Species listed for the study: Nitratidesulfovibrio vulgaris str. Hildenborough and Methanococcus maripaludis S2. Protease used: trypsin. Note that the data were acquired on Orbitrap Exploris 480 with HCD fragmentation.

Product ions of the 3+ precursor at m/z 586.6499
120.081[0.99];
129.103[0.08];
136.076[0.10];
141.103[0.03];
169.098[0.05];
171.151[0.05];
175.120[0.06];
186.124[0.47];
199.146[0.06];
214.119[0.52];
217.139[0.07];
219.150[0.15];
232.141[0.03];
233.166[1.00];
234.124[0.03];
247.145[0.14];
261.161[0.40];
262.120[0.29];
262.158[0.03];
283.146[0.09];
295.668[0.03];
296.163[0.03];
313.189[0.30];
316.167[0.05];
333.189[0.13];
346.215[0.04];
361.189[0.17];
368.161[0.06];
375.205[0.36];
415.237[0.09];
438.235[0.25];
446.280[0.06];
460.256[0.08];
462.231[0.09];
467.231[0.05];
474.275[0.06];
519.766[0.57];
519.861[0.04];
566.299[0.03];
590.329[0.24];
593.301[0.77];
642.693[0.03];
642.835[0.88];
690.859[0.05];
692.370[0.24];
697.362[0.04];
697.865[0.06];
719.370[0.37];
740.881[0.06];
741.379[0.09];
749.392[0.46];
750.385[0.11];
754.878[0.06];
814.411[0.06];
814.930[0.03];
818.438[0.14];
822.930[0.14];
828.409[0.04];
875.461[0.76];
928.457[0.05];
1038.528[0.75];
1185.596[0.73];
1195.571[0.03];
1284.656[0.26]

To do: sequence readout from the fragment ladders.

The precursor ion at m/z 586.6499 carries charge 3+, so its neutral mass is 1756.928 Da.

Here is the y series, read from the C-terminus and starting from water plus a proton (19.018):
y1 175.120: +156.102 = R
y2 232.141: +57.021 = G
y3 333.189: +101.048 = T
y4 462.231: +129.042 = E
y5 590.329: +128.098 = K
y6 719.370: +129.041 = E
y7 818.438: +99.068 = V
y8 875.461: +57.023 = G
y9 1038.528: +163.067 = Y
y10 1185.596: +147.068 = F
y11 1284.656: +99.060 = V
Gap from the last y ion to MH+: 473.28 = unidentified residues

b-ion series, N-terminus onward, starting at 1.007 (a proton):
b2 261.161: +260.154 = a gap that may be F + L/I (this step gives no order)
b3 375.205: +114.044 = N
b4 474.275: +99.070 = V

Putting the steps together: <260.154>NVVFYGVEKETGR. This is not a full sequence.

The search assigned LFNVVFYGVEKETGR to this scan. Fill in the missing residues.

260.154 Da is LF, whose residues add up to 260.152.
The whole peptide comes to 1756.915 Da, against 1756.928 measured.

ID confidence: near certain
Interpreted peaks: a2 (233.166) | F immonium (120.081) | y11^2 (642.835) | y10^2 (593.301) | y8 (875.461) | y9 (1038.528) | y10 (1185.596) | y9^2 (519.766) | internal NV (214.119) | internal NV-CO (186.124) | y13^2 (749.392) | b2 (261.161) | y6 (719.370) | b3 (375.205) | internal NVV (313.189) | internal FN (262.120) | y11 (1284.656) | y8^2 (438.235) | y5 (590.329) | y12^2 (692.370) | internal FNV (361.189) | internal VF-CO (219.150) | y14^2 (822.930) | internal VF (247.145) | y7 (818.438) | y3 (333.189) | Y immonium (136.076) | y13-NH3^2 iso1 (741.379) | y4 (462.231) | internal FNVV (460.256) | internal FYG (368.161) | y13-NH3^2 (740.881) | internal VV (199.146) | a4 (446.280) | y1 (175.120) | y14-NH3^2 (814.411) | b4 (474.275) | internal VV-CO (171.151) | internal VFYG (467.231) | internal VVF (346.215) | y5^2 (295.668) | internal FN-CO (234.124) | y2 (232.141)